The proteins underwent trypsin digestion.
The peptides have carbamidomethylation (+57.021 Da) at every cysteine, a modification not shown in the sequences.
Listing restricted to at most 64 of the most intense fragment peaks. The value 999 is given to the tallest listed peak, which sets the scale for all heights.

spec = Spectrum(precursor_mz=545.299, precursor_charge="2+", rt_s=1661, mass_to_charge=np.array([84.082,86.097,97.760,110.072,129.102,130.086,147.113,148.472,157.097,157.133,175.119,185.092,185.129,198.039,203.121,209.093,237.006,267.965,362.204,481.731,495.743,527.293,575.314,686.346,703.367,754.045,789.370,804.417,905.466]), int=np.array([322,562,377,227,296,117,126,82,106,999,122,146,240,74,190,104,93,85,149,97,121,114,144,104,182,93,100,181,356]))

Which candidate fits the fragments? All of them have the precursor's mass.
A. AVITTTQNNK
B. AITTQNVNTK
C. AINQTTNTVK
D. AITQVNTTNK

(B)
Compare the matched b and y ions: 1 for A, 7 for B, 3 for C and 5 for D.

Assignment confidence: 0.99
Annotation: a2 (157.133) | L/I immonium (86.097) | y8 (905.466) | K-NH3 immonium (84.082) | y1-H2O (129.102) | b2 (185.129) | y6 (703.367) | y7 (804.417) | y3 (362.204) | y5 (575.314) | y1 (147.113) | y1-NH3 (130.086) | y6-NH3 (686.346)